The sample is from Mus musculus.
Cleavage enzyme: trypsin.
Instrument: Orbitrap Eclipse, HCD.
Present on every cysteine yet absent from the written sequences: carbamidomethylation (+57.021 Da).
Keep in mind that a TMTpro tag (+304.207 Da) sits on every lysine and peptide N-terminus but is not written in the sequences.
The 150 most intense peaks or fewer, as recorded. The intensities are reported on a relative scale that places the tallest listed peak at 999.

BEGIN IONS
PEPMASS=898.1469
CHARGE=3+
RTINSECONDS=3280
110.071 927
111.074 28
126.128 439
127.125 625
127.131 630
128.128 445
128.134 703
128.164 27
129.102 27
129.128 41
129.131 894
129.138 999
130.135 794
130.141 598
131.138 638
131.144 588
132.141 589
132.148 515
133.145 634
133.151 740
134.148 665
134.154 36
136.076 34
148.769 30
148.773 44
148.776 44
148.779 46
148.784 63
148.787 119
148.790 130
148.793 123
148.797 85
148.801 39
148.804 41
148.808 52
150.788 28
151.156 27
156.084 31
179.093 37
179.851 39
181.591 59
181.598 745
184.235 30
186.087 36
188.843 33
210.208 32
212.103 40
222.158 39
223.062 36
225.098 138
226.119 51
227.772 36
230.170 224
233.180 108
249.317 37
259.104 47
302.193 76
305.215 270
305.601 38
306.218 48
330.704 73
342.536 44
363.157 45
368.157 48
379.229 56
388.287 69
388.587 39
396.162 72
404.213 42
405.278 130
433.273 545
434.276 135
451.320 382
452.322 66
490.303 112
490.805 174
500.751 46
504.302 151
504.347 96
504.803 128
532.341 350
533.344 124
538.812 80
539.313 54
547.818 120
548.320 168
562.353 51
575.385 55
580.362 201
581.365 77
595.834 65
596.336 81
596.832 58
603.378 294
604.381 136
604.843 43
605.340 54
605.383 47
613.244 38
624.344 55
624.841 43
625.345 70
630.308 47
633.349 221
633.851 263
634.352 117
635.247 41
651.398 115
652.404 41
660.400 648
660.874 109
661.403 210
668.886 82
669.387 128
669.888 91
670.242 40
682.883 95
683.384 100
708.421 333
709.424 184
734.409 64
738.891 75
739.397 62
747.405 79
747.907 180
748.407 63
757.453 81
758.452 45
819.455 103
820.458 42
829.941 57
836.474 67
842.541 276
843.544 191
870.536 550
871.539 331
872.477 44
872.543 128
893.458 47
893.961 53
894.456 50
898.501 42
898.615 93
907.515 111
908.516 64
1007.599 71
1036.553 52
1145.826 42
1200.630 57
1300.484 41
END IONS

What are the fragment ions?
451.32: y(1) +K
580.36: y(2) +E
651.40: y(3) +A
708.42: y(4) +G
836.47: y(5) +Q
907.52: y(6) +A
1036.55: y(7) +E
433.27: b(1) +Q
532.34: b(2) +V
603.38: b(3) +A
660.40: b(4) +G
757.45: b(5) +P
870.54: b(6) +L
1007.60: b(7) +H
504.30: b(7)++
547.82: b(8)++ +S
604.84: b(9)++ +N
633.35: b(10)++ +G
682.88: b(11)++ +V
747.41: b(12)++ +E
893.46: b(14)++ +YE
562.35: y(2)-H2O
819.46: y(5)-NH3
538.81: b(8)-H2O++
595.83: b(9)-H2O++
624.34: b(10)-H2O++
738.89: b(12)-NH3++
405.28: a(1)
504.35: a(2)
575.39: a(3)
842.54: a(6)
186.09: int(QG)
225.10: int(HS)
226.12: int(AGP)
259.10: int(SNG)
396.16: int(HSNG)
110.07: imm H
136.08: imm Y
305.22: cleaved tag
126.13: reporter ion
127.13: reporter ion
127.13: reporter ion
128.13: reporter ion
128.13: reporter ion
129.13: reporter ion
129.13: reporter ion
129.14: reporter ion
130.14: reporter ion
130.14: reporter ion
131.14: reporter ion
131.14: reporter ion
132.14: reporter ion
132.15: reporter ion
133.15: reporter ion
133.15: reporter ion
134.15: reporter ion
134.15: reporter ion
111.07: imm H isotope
306.22: cleaved tag isotope
434.28: b(1) isotope
452.32: y(1) isotope
504.80: b(7)++ isotope
533.34: b(2) isotope
539.31: b(8)-H2O++ isotope
581.37: y(2) isotope
596.34: b(9)-H2O++ isotope
596.83: b(9)-H2O++ 2nd isotope
604.38: b(3) isotope
605.34: b(9)++ isotope
605.38: b(3) 2nd isotope
624.84: b(10)-H2O++ isotope
633.85: b(10)++ isotope
634.35: b(10)++ 2nd isotope
652.40: y(3) isotope
661.40: b(4) isotope
683.38: b(11)++ isotope
709.42: y(4) isotope
739.40: b(12)-NH3++ isotope
758.45: b(5) isotope
820.46: y(5)-NH3 isotope
843.54: a(6) isotope
871.54: b(6) isotope
872.54: b(6) 2nd isotope
893.96: b(14)++ isotope
894.46: b(14)++ 2nd isotope
908.52: y(6) isotope

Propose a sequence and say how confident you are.
QVAGPLHSNGVEYEAQGAEK
Est. probability: 99%

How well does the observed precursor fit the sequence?
The theoretical value, m/z 898.1444, yields a relative error of +2.8 ppm.

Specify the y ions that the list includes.
y1, y2, y3, y4, y5, y6 and y7.

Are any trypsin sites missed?
None present.